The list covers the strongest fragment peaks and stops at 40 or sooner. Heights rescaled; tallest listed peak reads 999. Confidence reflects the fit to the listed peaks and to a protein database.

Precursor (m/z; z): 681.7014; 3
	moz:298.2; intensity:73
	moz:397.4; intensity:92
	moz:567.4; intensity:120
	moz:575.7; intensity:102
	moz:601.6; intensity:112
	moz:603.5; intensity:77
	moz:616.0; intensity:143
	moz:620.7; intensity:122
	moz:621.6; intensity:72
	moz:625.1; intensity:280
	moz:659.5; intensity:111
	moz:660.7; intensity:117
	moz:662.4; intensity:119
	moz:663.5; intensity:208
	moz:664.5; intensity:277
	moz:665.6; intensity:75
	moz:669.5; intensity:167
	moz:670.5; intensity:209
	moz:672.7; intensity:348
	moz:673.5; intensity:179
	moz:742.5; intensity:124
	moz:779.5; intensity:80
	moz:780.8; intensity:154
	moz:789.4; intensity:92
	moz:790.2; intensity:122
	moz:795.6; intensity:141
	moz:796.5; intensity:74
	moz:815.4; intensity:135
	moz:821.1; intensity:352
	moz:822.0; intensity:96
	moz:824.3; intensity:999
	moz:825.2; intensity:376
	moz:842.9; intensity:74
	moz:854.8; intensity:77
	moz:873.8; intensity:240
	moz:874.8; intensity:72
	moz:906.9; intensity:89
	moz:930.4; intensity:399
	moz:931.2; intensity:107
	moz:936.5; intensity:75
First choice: LALVPRPESEGVLDTFSGR, 90%
Monoisotopic mass: 2042.0797 Da | Error: +1.3 ppm | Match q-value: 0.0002 | Measured neutral mass: 2042.082 Da | Order not fixed by the main ion series: L1-A2, P5-V12, L13-D14, F16-S17, G18-R19
Matched peaks: 298.2 -> b3 | 397.4 -> b4 | 567.4 -> y5 | 616.0 -> b12-H2O^2 | 625.1 -> b12^2 | 672.7 -> b13-H2O^2 | 789.4 -> b15^2 | 795.6 -> y7 | 796.5 -> y7 iso1 | 824.3 -> y15^2 | 873.8 -> y16^2 | 906.9 -> b17^2 | 930.4 -> y17^2

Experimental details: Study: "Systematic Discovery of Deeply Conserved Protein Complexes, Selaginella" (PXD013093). The biological source of the sample is Selaginella moellendorffii. The sample: run type: fraction series; material: green tissue; extract: native protein extract, size exclusion chromatography; fraction: SEC fraction 03. Protease for the digest: trypsin. Measured on Orbitrap Fusion Lumos. Expect fragment mass errors of up to 0.5 m/z.